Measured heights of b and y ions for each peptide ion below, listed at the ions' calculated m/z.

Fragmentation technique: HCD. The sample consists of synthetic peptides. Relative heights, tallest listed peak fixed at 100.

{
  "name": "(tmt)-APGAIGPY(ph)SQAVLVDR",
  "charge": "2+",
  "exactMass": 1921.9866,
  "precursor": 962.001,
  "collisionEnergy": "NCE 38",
  "productMz": [301.207, 175.119, 526.319, 639.403, 1284.598, 696.424, 1622.794, 502.298, 455.282, 290.146, 389.214, 1227.577, 601.367, 672.404, 811.901, 887.495, 1397.682, 614.292, 398.260, 642.803, 800.462, 1468.720, 1130.524, 1251.597, 1322.634, 1421.703, 1748.882, 1036.507, 1123.539],
  "intensity": [100, 46, 43, 36, 34, 18, 18, 17, 15, 11, 11, 11, 8, 8, 6, 6, 6, 5, 4, 4, 3, 3, 2, 2, 2, 2, 2, 1, 1],
  "annotation": ["b1", "y1", "b4", "b5", "y11", "b6", "y15", "y4", "b3", "y2", "y3", "y10", "y5", "y6", "y15^2+", "y8", "y12", "y10^2+", "b2", "y11^2+", "y7", "y13", "y9", "b10", "b11", "b12", "b15", "b8", "b9"]
}

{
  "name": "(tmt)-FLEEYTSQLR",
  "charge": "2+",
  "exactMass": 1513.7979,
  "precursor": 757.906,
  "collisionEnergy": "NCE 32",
  "productMz": [748.408, 175.119, 377.239, 619.365, 767.405, 490.323, 503.294, 604.341, 288.203, 416.262],
  "intensity": [100, 97, 88, 56, 43, 41, 14, 14, 12, 7],
  "annotation": ["b4", "y1", "b1", "b3", "y6", "b2", "y4", "y5", "y2", "y3"]
}

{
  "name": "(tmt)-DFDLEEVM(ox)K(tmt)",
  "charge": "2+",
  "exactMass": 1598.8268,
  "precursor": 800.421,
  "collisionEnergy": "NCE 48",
  "productMz": [607.292, 345.197, 849.419, 376.276, 720.377, 978.462, 492.266, 1077.530],
  "intensity": [100, 49, 22, 17, 16, 12, 11, 1],
  "annotation": ["b3", "b1", "b5", "y1", "b4", "b6", "b2", "b7"]
}

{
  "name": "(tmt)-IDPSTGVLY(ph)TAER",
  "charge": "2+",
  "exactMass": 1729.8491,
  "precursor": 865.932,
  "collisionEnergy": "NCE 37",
  "productMz": [458.281, 1273.582, 175.119, 343.254, 899.504, 800.435, 304.162, 988.450, 375.199, 476.246, 832.360, 1012.588, 642.366, 719.276, 1089.498, 555.334, 743.414, 1388.609, 1556.745],
  "intensity": [100, 37, 25, 21, 9, 7, 5, 5, 4, 4, 4, 4, 3, 3, 3, 2, 2, 2, 2],
  "annotation": ["b2", "y11", "y1", "b1", "b7", "b6", "y2", "y8", "y3", "y4", "y6", "b8", "b4", "y5", "y9", "b3", "b5", "y12", "b12"]
}

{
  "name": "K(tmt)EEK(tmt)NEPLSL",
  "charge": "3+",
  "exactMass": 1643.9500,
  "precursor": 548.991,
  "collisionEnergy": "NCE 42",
  "productMz": [608.851, 487.308, 544.329, 219.134, 132.102, 657.377, 616.350, 429.271, 713.919, 244.158, 332.218, 757.435, 1087.651],
  "intensity": [100, 76, 60, 49, 33, 30, 12, 8, 8, 2, 2, 1, 1],
  "annotation": ["b6^2+", "b2", "b5^2+", "y2", "y1", "b7^2+", "b3", "y4", "b8^2+", "b2^2+", "y3", "b9^2+", "b5"]
}

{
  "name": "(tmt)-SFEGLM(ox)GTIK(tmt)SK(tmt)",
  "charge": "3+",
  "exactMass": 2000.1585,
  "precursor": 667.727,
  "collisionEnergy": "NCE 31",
  "productMz": [463.308, 546.363, 593.313, 704.934],
  "intensity": [100, 100, 100, 100],
  "annotation": ["y2", "y6^2+", "b3", "y9^2+"]
}

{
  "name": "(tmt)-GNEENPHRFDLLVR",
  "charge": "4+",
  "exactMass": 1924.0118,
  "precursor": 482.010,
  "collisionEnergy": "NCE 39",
  "productMz": [530.277, 401.235, 576.835, 528.309, 175.119, 500.355, 659.320, 459.780, 287.192, 384.893, 387.271, 274.187, 633.857, 762.451, 773.363, 352.542, 615.382, 713.339, 475.895, 698.378, 194.139],
  "intensity": [100, 99, 97, 71, 61, 53, 37, 34, 26, 24, 22, 21, 18, 14, 11, 6, 6, 4, 3, 3, 1],
  "annotation": ["b3", "b2", "y9^2+", "y8^2+", "y1", "y4", "b4", "y7^2+", "b1", "y9^3+", "y3", "y2", "y10^2+", "y6", "b5", "y8^3+", "y5", "b10^2+", "b10^3+", "y11^2+", "y3^2+"]
}

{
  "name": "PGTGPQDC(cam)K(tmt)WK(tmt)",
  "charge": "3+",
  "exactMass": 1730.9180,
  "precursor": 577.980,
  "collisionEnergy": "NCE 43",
  "productMz": [155.081, 376.276, 540.325, 562.355, 597.839, 256.129, 460.310, 661.868, 710.395, 738.905, 313.151, 789.429, 817.940, 919.613, 1079.644, 1194.671, 538.262],
  "intensity": [100, 56, 47, 39, 29, 21, 15, 14, 13, 11, 9, 3, 3, 2, 2, 2, 1],
  "annotation": ["b2", "y1", "y4^2+", "y2", "y5^2+", "b3", "y3^2+", "y6^2+", "y7^2+", "y8^2+", "b4", "y9^2+", "y10^2+", "y3", "y4", "y5", "b6"]
}

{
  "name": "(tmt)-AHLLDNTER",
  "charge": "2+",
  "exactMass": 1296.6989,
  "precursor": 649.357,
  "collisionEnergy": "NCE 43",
  "productMz": [438.266, 175.119, 519.252, 301.207, 551.350, 390.234, 779.461, 634.279, 747.363, 304.162, 664.434, 860.447, 405.209, 997.506, 893.504, 332.721, 447.256, 499.257],
  "intensity": [100, 84, 79, 66, 39, 18, 14, 12, 11, 9, 9, 8, 7, 6, 4, 3, 3, 1],
  "annotation": ["b2", "y1", "y4", "b1", "b3", "b5^2+", "b5", "y5", "y6", "y2", "b4", "y7", "y3", "y8", "b6", "b4^2+", "b6^2+", "y8^2+"]
}

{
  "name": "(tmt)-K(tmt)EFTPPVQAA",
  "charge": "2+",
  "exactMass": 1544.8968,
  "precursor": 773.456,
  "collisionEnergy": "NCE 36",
  "productMz": [629.384, 582.325, 964.587, 693.413, 531.323, 863.539, 716.471, 579.850, 587.428, 1257.761, 289.151, 728.932, 485.272, 161.092, 1061.640, 1385.819],
  "intensity": [100, 87, 86, 71, 54, 43, 32, 31, 25, 17, 14, 11, 10, 7, 3, 1],
  "annotation": ["b7^2+", "y6", "b4", "b8^2+", "b5^2+", "b3", "b2", "b6^2+", "b1", "b7", "y3", "b9^2+", "y5", "y2", "b5", "b8"]
}

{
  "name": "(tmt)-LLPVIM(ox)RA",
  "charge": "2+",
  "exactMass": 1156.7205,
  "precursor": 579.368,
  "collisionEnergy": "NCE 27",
  "productMz": [456.338, 343.254, 702.397, 534.844, 652.460, 815.481, 765.544, 912.579, 246.156],
  "intensity": [100, 62, 54, 49, 28, 28, 25, 7, 5],
  "annotation": ["b2", "b1", "y6", "b7^2+", "b4", "y7", "b5", "b6", "y2"]
}

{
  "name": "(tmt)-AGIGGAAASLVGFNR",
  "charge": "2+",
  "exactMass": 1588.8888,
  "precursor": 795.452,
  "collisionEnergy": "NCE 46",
  "productMz": [358.229, 175.119, 301.207, 656.393, 727.430, 585.356, 471.313, 798.467, 885.499, 493.252, 289.162, 528.334, 592.320, 436.230, 1119.591, 705.404, 792.436, 863.473, 934.510, 998.583, 1062.569, 1289.696, 1005.548],
  "intensity": [100, 67, 66, 44, 29, 28, 20, 18, 18, 14, 12, 12, 7, 6, 6, 4, 3, 3, 3, 3, 2, 2, 1],
  "annotation": ["b2", "y1", "b1", "b6", "b7", "b5", "b3", "b8", "b9", "y4", "y2", "b4", "y5", "y3", "y12", "y6", "y7", "y8", "y9", "b10", "y11", "y14", "y10"]
}

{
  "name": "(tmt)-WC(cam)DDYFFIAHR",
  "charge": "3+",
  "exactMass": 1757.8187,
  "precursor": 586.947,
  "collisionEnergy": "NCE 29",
  "productMz": [643.367, 496.299, 806.334, 383.215, 969.397, 790.436, 1116.466, 322.187, 395.722, 175.119, 312.178, 477.253, 576.280, 691.307, 248.653, 1263.534, 416.250, 192.111, 534.767, 953.499, 156.593],
  "intensity": [100, 78, 74, 71, 62, 35, 27, 24, 21, 16, 16, 10, 10, 10, 9, 7, 6, 3, 3, 3, 2],
  "annotation": ["y5", "y4", "b4", "y3", "b5", "y6", "b6", "y5^2+", "y6^2+", "y1", "y2", "y7^2+", "b2", "b3", "y4^2+", "b7", "b1", "y3^2+", "y8^2+", "y7", "y2^2+"]
}

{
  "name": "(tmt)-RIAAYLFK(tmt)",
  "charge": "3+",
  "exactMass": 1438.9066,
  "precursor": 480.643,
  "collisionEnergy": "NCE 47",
  "productMz": [376.276, 523.344, 193.639, 386.271, 641.430, 321.218, 402.750, 285.700, 570.393, 636.428, 804.493, 250.181, 499.355, 459.292, 799.492, 917.577, 532.826, 870.529, 941.566],
  "intensity": [100, 89, 40, 34, 33, 24, 24, 22, 19, 19, 19, 7, 7, 5, 3, 2, 1, 1, 1],
  "annotation": ["y1", "y2", "b1^2+", "b1", "b4", "b4^2+", "b5^2+", "b3^2+", "b3", "y3", "b5", "b2^2+", "b2", "b6^2+", "y4", "b6", "b7^2+", "y5", "y6"]
}